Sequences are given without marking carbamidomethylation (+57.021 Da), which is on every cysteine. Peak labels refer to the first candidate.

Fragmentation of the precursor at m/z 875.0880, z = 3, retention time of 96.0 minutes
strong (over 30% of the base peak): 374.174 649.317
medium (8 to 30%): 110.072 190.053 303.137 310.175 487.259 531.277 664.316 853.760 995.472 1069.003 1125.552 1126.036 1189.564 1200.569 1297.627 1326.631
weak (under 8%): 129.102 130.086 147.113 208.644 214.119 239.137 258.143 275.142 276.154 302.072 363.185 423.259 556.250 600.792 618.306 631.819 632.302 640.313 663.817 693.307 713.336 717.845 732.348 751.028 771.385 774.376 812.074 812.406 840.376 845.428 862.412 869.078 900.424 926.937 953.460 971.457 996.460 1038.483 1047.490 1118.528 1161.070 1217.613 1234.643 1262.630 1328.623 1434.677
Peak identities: 147.113 -> y1, 276.154 -> y2, 363.185 -> y3, 531.277 -> y5, 618.306 -> y6, 732.348 -> y7, 845.428 -> y8, 1200.569 -> y11, 600.792 -> y11^2, 1297.627 -> y12, 649.317 -> y12^2, 1434.677 -> y13, 717.845 -> y13^2, 862.412 -> y16^2, 926.937 -> y17^2, 995.472 -> y18^2, 1069.003 -> y19^2, 1125.552 -> y20^2, 1161.070 -> y21^2, 774.376 -> y21^3, 1217.613 -> y22^2, 812.074 -> y22^3, 190.053 -> b1, 303.137 -> b2, 374.174 -> b3, 487.259 -> b4, 771.385 -> b6, 900.424 -> b7, 971.457 -> b8, 1118.528 -> b9, 1189.564 -> b10, 1326.631 -> b11, 663.817 -> b11^2, 129.102 -> y1-H2O, 130.086 -> y1-NH3, 258.143 -> y2-H2O, 640.313 -> y12-H2O^2, 239.137 -> b2-CH4SO, 310.175 -> b3-CH4SO, 423.259 -> b4-CH4SO, 953.460 -> b8-H2O, 1262.630 -> b11-CH4SO, 1038.483 -> b18-NH3^2, 275.142 -> a2, 853.760 -> parent-CH4SO^3, 869.078 -> parent-H2O^3, 110.072 -> imm. H, 664.316 -> b11^2 isotope, 812.406 -> y22^3 isotope
Best candidate: (+42.01)-M(+15.99)LAIFHEAFAHPPEELNSPASEK
Confidence in the match: 99%
PTMs: acetylation on the N-terminus and oxidation on M1
Formula: C118H175N29O37S
Theoretical neutral mass: 2622.2424 Da
Explained intensity: 91%
Measured neutral mass: 2622.242 Da
Order not shown by the fragments: P13-E15, P19-A20

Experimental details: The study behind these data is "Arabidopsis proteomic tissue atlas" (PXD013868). The sample was obtained from Arabidopsis thaliana. Sample conditions: strain: Columbia-0; genotype: wild type. Digest: trypsin. Spectra were acquired by HCD fragmentation; the instrument was Q Exactive HF.